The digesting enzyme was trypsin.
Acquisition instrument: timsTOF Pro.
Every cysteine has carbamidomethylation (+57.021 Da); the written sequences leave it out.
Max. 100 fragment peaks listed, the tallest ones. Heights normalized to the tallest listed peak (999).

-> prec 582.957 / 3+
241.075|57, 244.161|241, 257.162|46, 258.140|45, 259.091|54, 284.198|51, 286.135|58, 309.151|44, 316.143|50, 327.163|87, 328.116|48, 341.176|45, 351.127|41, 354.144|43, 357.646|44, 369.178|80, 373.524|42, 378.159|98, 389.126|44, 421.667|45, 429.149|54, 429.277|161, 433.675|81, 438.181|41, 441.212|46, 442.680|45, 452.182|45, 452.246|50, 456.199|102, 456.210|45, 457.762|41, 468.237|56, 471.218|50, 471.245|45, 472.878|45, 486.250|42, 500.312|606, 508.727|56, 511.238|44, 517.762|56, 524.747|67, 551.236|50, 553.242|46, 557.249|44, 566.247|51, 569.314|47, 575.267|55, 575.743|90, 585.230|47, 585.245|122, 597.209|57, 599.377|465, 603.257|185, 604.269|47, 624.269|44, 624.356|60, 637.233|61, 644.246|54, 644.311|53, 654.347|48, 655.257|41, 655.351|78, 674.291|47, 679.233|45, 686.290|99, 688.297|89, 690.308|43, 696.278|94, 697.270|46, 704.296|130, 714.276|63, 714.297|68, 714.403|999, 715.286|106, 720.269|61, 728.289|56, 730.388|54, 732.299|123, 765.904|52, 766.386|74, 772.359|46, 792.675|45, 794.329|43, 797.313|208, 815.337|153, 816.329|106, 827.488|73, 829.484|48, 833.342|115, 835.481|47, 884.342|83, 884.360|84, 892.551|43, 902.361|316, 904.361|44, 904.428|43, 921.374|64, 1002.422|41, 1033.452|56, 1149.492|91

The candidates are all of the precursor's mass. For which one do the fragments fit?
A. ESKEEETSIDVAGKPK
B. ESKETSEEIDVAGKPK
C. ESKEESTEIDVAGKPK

Candidate A, ESKEEETSIDVAGKPK. Series b and y, matched ions: 12 for A, 9 for B and 10 for C.

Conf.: secure
Marked peaks:
- 244.16: y2
- 258.14: KE internal
- 259.09: EE internal
- 286.14: DVA internal
- 327.16: b3-H2O
- 357.65: b6-H2O²⁺
- 429.28: y4
- 452.18: b8-NH3²⁺
- 456.21: b4-H2O
- 457.76: y9²⁺
- 468.24: y13³⁺
- 500.31: y5
- 508.73: b9-NH3²⁺
- 585.25: b5-H2O
- 599.38: y6
- 603.26: b5
- 624.27: b11²⁺
- 688.30: b13²⁺
- 704.30: a6
- 714.30: b6-H2O
- 714.40: y7
- 732.30: b6
- 765.90: y14²⁺
- 815.34: b7-H2O
- 816.33: b7-NH3
- 827.49: y8
- 833.34: b7
- 902.36: b8-H2O
- 1033.45: b9